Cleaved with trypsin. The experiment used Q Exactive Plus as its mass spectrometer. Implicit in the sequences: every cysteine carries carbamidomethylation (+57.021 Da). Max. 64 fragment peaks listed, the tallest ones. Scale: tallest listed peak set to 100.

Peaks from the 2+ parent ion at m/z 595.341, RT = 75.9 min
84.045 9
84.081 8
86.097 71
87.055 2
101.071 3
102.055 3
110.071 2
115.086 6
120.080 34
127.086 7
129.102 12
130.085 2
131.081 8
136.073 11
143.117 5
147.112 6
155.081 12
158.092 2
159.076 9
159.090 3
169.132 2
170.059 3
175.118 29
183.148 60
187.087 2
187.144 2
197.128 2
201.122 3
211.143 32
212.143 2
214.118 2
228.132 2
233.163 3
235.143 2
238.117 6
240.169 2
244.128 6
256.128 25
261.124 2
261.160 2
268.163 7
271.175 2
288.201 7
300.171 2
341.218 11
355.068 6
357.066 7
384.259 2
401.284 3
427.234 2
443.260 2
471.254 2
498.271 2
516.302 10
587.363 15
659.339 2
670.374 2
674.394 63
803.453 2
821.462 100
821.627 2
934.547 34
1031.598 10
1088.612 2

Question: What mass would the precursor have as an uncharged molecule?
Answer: Neutral mass = 2 × (m/z − 1.00728) = 1188.667 Da.

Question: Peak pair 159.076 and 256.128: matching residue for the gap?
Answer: Between the peaks lies a gap of 97.052, matching proline (P), for which the residue mass is 97.053.

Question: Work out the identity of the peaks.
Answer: 821.462 y(6) | 86.097 Imm-L/I | 674.394 y(5) | 183.148 internal-PL-CO | 934.547 y(7) | 120.080 Imm-F | 211.143 internal-PL | 175.118 y(1) | 256.128 b(3) | 587.363 y(4) | 155.081 internal-GP | 1031.598 y(8) | 516.302 y(8)²⁺ | 159.076 b(2) | 131.081 a(2) | 127.086 internal-GP-CO | 268.163 internal-GPL | 288.201 y(2) | 238.117 b(3)-H2O | 159.090 Imm-W | 401.284 y(3) | 233.163 internal-LF-CO | 158.092 y(1)-NH3 | 261.160 internal-LF | 271.175 y(2)-NH3 | 384.259 y(3)-NH3 | 803.453 y(6)-H2O | 228.132 a(3) | 300.171 internal-WL | 1088.612 y(9) | 498.271 b(5)-H2O

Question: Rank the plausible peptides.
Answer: TGPLFSWLLR
Match probability: 0.99
Other candidates: none